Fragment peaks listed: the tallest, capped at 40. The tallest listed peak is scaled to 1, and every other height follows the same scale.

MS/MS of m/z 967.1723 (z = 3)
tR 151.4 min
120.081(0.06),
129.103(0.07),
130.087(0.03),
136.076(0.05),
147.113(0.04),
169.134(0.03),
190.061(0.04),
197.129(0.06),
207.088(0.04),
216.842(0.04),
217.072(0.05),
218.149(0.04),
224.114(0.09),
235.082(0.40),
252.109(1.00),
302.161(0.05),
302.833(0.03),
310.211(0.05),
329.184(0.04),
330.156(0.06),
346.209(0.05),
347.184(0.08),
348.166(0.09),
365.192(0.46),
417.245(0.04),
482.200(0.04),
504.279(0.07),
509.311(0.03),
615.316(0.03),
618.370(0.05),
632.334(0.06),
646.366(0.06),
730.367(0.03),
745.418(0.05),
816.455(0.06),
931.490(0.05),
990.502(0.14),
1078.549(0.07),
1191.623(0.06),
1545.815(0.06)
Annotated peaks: 147.113 y1 +K; 218.149 y2 +A; 346.209 y3 +Q; 417.245 y4 +A; 504.279 y5 +S; 632.334 y6 +Q; 745.418 y7 +I; 816.455 y8 +A; 931.490 y9 +D; 1078.549 y10 +F; 1545.815 y15; 252.109 b2 +NH; 365.192 b3 +I; 129.103 y1-H2O; 130.087 y1-NH3; 329.184 y3-NH3; 235.082 b2-NH3; 347.184 b3-H2O; 348.166 b3-NH3; 224.114 a2; 169.134 internal PV-CO; 197.129 internal PV; 310.211 internal IPV; 509.311 internal PVIAQ; 646.366 internal PVIAQH; 120.081 immonium F
Best candidate: NHIPVIAQHTGADPASVIFDAIQSAQAK
P(correct): 99%
Monoisotopic mass: 2898.4988 Da | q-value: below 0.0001 | Neutral mass: 2898.495 Da

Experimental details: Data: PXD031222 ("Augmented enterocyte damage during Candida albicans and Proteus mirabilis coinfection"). Species in the dataset: Candida albicans and Proteus mirabilis HI4320. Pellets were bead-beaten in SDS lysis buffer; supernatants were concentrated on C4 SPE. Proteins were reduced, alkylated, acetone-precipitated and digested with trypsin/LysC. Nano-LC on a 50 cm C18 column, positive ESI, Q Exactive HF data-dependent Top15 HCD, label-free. Peptides were produced with trypsin as the protease. Tandem mass spectra were obtained on Q Exactive HF.